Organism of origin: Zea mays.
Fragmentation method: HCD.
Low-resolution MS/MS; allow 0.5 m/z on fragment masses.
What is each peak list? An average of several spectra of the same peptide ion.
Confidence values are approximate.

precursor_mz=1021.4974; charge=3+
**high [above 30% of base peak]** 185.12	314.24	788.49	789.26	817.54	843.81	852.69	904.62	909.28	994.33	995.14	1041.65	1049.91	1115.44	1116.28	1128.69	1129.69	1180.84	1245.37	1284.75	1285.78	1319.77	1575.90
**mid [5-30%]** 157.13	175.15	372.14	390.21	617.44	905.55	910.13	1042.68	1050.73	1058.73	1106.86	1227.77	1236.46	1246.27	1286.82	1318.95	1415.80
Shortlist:
1) LAELM[+15.9949]EMNQGLLQC[+57.0215]MGVSHSSIETVLR 0.85
2) LAELMEM[+15.9949]NQGLLQC[+57.0215]MGVSHSSIETVLR 0.10
Modifications: oxidation on M5 and carbamidomethylation on C14
Intensity explained: 73%
Annotated peaks, taking the likeliest candidate:
ion	m/z
y1-18 or a2	157.13
y1	175.15
b2	185.12
b3	314.24
y5	617.44
y14^2	788.49
y7	817.54
y15^2	852.69
y8	904.62
y8 iso1	905.55
y16^2	909.28
y18^2	994.33
y9	1041.65
y9 iso1	1042.68
y20-17^2	1106.86
y20^2	1115.44
y10	1128.69
y10 iso1	1129.69
y21^2	1180.84
y11	1227.77
y22-18^2 or y22-17^2	1236.46
y22^2	1245.37
y12	1284.75
y12 iso1	1285.78
y23^2	1318.95
y13	1415.80
y14	1575.90